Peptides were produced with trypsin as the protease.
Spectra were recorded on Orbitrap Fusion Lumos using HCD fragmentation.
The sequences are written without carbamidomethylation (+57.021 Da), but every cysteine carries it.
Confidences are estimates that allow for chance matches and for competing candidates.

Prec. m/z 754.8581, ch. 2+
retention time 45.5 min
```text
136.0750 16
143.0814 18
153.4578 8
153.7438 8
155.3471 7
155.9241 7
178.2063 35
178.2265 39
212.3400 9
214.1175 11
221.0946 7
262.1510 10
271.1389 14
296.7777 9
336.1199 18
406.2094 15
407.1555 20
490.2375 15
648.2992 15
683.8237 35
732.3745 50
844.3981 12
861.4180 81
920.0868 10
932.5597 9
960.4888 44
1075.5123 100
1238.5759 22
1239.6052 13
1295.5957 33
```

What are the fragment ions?
262.1510: y2, 490.2375: y4, 732.3745: y5, 861.4180: y6, 960.4888: y7, 1075.5123: y8, 1238.5759: y9, 1295.5957: y10, 683.8237: y11(2+), 143.0814: b2, 214.1175: b3, 271.1389: b4, 648.2992: b7, 844.3981: y6-NH3, 336.1199: int(GYD), 407.1555: int(AGYD), 136.0750: imm. Y

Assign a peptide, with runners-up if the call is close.
AAAGYDVEK[+114.0429]NNSR
ID confidence: 99%

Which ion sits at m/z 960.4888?
At m/z 960.4888: y7, corresponding to the last 7 residues (VEKNNSR), charge 1+.

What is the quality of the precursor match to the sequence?
The calculated value is m/z 754.8580, and the resulting error is +0.1 ppm.